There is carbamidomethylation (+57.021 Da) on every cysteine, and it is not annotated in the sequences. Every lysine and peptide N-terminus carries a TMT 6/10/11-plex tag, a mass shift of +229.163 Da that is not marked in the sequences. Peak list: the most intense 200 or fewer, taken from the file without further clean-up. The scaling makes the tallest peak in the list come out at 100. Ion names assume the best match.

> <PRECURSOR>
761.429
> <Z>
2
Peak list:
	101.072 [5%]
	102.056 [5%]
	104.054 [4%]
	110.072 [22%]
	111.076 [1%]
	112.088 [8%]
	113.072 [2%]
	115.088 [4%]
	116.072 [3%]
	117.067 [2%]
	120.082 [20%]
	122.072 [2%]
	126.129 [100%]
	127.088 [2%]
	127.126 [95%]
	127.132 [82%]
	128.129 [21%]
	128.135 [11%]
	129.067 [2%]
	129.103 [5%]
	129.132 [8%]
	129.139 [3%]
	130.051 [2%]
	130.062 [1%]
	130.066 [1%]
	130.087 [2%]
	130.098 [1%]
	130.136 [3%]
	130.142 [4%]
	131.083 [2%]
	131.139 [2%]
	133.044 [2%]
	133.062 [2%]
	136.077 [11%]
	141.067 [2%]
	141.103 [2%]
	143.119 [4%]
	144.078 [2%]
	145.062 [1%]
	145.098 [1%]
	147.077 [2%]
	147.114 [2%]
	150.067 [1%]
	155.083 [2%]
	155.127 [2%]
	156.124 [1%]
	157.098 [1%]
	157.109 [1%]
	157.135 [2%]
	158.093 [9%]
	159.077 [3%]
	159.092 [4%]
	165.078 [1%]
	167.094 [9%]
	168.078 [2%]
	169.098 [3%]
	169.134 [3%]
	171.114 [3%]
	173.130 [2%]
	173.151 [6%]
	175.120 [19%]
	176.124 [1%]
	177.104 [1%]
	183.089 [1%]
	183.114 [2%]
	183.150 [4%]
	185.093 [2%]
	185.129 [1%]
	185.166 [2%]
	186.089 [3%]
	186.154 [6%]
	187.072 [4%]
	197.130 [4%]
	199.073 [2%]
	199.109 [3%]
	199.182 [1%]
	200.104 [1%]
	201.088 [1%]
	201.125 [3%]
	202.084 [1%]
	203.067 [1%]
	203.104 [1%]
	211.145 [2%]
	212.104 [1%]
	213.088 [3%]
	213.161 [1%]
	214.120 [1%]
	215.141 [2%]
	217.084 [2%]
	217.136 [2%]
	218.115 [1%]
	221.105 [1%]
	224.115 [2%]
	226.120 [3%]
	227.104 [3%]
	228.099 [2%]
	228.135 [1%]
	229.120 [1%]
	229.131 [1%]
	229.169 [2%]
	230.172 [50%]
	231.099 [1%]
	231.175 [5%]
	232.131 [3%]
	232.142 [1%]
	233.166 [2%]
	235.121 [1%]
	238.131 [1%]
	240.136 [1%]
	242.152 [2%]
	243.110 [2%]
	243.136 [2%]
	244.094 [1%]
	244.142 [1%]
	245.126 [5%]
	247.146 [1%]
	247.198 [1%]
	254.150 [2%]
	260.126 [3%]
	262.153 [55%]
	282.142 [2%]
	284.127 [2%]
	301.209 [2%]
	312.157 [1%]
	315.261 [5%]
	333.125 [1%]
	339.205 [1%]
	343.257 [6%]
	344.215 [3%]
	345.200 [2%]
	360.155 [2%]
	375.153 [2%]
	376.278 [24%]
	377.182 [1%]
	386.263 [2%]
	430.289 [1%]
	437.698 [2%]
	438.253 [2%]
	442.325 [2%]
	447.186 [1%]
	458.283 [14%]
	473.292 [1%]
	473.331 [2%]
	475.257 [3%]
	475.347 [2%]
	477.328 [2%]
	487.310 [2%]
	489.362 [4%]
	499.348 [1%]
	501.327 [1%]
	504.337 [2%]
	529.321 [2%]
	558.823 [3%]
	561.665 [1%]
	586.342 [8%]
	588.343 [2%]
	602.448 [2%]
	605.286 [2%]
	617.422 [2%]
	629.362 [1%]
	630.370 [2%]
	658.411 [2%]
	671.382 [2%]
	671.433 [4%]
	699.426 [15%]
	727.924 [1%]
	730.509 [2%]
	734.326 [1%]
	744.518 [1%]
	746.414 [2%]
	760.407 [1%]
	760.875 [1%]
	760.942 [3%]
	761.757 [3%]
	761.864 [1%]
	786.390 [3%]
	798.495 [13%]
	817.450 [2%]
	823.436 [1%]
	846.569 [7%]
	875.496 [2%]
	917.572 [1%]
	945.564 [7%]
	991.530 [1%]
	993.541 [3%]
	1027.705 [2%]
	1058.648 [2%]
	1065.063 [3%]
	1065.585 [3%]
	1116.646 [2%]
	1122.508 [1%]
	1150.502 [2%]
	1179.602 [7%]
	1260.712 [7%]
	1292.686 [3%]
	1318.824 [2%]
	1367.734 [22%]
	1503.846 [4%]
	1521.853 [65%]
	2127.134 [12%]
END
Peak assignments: y1 +R 175.120 | y2 +S 262.153 | y3 +D 377.182 | y7 823.436 | y9 +GL 993.541 | y11 +DA 1179.602 | b1 +L 343.257 | b2 +D 458.283 | b3 +A 529.321 | b4 +G 586.342 | b5 +L 699.426 | b6 +V 798.495 | b7 +F 945.564 | b8 +L 1058.648 | b10 +SD 1260.712 | y1-H2O 157.109 | y1-NH3 158.093 | y2-H2O 244.142 | y2-NH3 245.126 | y3-NH3 360.155 | y4-NH3 447.186 | a1 315.261 | a2 430.289 | a3 501.327 | a5 671.433 | a7 917.572 | prec 1521.853 | int. AGL 242.152 | int. DAG 244.094 | R-NH3 immonium 112.088 | F immonium 120.082 | tag ion 230.172 | reporter ion 126.129 | reporter ion 127.126 | reporter ion 127.132 | reporter ion 128.129 | reporter ion 128.135 | reporter ion 129.132 | reporter ion 129.139 | reporter ion 130.136 | reporter ion 130.142 | reporter ion 131.139 | y1 isotope 176.124 | tag ion isotope 231.175
Match: LDAGLVFLSDSR 99%
Calculated mass: 1520.8401 Da
Intensity explained: 62%
Measured neutral mass: 1520.843 Da

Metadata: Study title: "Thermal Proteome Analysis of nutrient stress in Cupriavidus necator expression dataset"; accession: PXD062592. This one is from Cupriavidus necator H16. The sample: strain: H16; material: cells. Proteolytic enzyme: trypsin. MS used: Q Exactive. Fragments with a clear isotope pattern were recalculated as singly charged ions.